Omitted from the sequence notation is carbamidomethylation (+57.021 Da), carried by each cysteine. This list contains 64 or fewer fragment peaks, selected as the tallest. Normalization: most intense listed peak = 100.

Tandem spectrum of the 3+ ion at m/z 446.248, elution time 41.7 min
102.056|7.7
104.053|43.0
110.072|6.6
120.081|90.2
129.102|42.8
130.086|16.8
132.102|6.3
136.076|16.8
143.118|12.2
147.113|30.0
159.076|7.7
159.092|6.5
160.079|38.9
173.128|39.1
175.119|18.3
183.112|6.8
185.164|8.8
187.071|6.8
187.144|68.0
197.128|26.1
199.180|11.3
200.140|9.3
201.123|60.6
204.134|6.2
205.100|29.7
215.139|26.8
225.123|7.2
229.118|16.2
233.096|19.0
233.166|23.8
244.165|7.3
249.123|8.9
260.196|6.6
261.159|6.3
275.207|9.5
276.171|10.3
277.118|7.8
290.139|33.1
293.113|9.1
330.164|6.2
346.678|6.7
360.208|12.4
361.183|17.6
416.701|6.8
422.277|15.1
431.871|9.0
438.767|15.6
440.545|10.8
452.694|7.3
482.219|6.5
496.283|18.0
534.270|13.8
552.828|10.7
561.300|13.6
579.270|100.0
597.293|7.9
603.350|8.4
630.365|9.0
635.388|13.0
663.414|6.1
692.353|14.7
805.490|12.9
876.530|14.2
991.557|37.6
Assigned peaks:
y1: 147.113
y2: 275.207
y3: 422.277
y5: 635.388
y7: 805.490
y8: 876.530
y8^2: 438.767
y9: 991.557
y9^2: 496.283
y10^2: 552.828
y11^2: 603.350
b2: 233.096
y1-18: 129.102
y1-17: 130.086
a2: 205.100
int TID: 330.164
immonium M: 104.053
immonium F: 120.081
Proposed peptide: MTIDAGLNVFKK
Reliability: 0.99
PTMs: none
Chemical formula: C60H101N15O17S
Calculated mass: 1335.7221 Da
Cleavages seen: 9 of 11
Organism: Psylliodes chrysocephalus
Observed mass: 1335.722 Da
Order not shown by the fragments: G6-L7, N8-V9

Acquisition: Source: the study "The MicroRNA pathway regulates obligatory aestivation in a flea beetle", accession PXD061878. The sample originates from Psylliodes chrysocephalus. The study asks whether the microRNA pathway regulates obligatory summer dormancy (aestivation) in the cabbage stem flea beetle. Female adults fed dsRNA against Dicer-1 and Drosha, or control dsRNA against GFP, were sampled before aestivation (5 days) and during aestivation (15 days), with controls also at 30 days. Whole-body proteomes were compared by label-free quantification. Recorded for this sample: material: whole body, adult females (pool of 4). Digestion enzyme: trypsin. MS2 spectra: HCD, acquired on Q Exactive.